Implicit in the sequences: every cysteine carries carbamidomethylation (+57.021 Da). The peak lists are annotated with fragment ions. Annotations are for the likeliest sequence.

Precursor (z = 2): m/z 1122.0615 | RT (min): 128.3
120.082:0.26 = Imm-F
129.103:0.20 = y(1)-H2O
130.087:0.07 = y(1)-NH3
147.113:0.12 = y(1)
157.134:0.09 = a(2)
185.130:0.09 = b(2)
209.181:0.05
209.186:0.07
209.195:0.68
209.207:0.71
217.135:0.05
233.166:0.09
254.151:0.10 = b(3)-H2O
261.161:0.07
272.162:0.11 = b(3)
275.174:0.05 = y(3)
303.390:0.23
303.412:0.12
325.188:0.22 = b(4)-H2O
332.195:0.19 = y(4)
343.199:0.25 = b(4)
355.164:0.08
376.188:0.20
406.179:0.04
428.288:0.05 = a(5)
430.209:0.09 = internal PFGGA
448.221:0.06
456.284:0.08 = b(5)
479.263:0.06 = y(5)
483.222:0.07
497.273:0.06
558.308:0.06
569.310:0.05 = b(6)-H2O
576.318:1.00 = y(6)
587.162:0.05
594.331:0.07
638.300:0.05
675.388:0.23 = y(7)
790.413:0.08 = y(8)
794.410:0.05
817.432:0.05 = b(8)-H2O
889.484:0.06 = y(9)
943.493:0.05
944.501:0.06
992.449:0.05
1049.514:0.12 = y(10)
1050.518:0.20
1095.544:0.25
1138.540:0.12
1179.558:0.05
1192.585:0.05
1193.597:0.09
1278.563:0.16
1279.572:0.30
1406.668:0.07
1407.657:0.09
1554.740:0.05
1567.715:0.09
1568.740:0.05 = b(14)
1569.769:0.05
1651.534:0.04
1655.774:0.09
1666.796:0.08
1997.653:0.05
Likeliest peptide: ALSALMTFKCACVDVPFGGAK [99%]
Modifications: only the fixed ones | Molecular formula: C99H159N25O28S3 | Calculated mass: 2242.0949 Da | Mass error: +6.1 ppm | Intensity explained: 43% | Bonds covered: 13 of 20 | From protein: Glutamate dehydrogenase, mitochondrial (Gdh, P54385) | Position in protein: 154-174

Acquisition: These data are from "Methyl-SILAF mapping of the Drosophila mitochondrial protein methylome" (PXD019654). In terms of species, the sample is from Drosophila melanogaster. Protein digestion was performed with trypsin. Fragmentation mode: HCD.